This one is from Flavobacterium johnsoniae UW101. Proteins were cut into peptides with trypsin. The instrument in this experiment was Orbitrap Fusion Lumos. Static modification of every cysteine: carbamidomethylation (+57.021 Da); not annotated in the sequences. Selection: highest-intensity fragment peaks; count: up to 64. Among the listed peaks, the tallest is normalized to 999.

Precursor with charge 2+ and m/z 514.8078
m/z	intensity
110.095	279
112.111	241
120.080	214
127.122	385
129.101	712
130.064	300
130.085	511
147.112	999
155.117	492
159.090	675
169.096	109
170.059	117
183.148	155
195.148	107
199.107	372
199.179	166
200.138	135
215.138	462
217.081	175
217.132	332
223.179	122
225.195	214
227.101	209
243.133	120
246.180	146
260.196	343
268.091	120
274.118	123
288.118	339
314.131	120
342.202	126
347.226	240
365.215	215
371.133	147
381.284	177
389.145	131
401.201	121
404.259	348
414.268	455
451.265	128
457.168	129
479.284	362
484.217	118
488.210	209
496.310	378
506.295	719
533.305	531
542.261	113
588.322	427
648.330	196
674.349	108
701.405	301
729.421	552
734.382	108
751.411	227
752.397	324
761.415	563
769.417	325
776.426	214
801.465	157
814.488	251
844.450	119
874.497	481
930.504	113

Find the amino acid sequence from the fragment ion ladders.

For the precursor at m/z 514.8078 in charge state 2+, the neutral mass is 1027.601 Da.

y-ion series, C-terminus onward, starting at 19.018 (water plus a proton):
y1 147.112: +128.094 = K
y2 260.196: +113.084 = L/I
y3 347.226: +87.030 = S
y4 533.305: +186.079 = W
y5 648.330: +115.025 = D
y6 761.415: +113.085 = L/I
y7 874.497: +113.082 = L/I
Delta (MH+ - last y): 154.11 = K with the terminal +26.02

b series (read from the N-terminus; start 1.007, a proton):
b1 155.117: +154.110 = K with the terminal +26.02
b3 381.284: +226.167 = a mass that would fit L/I + L/I
b4 496.310: +115.026 = D
b6 769.417: +273.107 = a mass that would fit C(+57.02) + L/I, or S + W
Taking water and the last b ion from MH+ leaves 241.18 = a mass that would fit K + L/I

This spectrum was matched to [Delta:H(2)C(2)]-KLLDWSLK, which has a computed mass of 1027.607 Da. The steps do not tell L from I, so the letters chosen there are not shown by the ladders.

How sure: 90%
Identified fragments:
147.112 y1
506.295 precursor-NH3++
129.101 y1-H2O
159.090 Imm-W
761.415 y6
533.305 y4
130.085 y1-NH3
155.117 b1
874.497 y7
127.122 a1
496.310 b4
479.284 b4-NH3
260.196 y2
769.417 b6
752.397 b6-NH3
347.226 y3
751.411 b6-H2O
648.330 y5
381.284 b3
371.133 internal DWS-H2O
389.145 internal DWS
342.202 internal LLD
274.118 internal WS